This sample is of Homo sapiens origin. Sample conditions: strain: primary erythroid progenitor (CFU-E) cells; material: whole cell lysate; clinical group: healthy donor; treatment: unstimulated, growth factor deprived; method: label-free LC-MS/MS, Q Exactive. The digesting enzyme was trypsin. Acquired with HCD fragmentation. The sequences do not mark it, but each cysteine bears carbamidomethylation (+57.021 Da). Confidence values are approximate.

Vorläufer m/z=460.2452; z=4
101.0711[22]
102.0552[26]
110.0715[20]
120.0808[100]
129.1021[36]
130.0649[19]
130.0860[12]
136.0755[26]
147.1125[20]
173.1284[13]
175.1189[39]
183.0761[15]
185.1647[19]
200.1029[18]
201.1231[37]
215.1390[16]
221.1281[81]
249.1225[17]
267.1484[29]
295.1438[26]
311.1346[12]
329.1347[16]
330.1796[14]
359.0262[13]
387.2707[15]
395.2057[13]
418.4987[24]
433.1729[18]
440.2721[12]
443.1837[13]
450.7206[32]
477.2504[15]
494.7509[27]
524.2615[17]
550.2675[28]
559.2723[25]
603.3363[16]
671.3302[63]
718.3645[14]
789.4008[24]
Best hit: FFVTLLEAQADYHRK
Estimated confidence: 99%
Also possible: none found
PTMs: none | Precursor error: -0.3 ppm | Matched intensity: 61% | Observed mass: 1836.952 Da | Residues whose order the peaks leave open: V3-L6, A8-Q9, H13-R14
Assignments:
101.0711: imm Q
102.0552: imm E
110.0715: imm H
120.0808: imm F
129.1021: y_1-18
130.0860: y_1-17
136.0755: imm Y
147.1125: y_1
173.1284: internal VT-28
200.1029: internal AQ
201.1231: internal VT
215.1390: internal TL
267.1484: a_2
295.1438: b_2
395.2057: y_6^2+
440.2721: y_3
450.7206: y_7-17^2+
477.2504: b_4-18
494.7509: y_8^2+
550.2675: y_9-18^2+
559.2723: y_9^2+
603.3363: y_4
718.3645: y_5
789.4008: y_6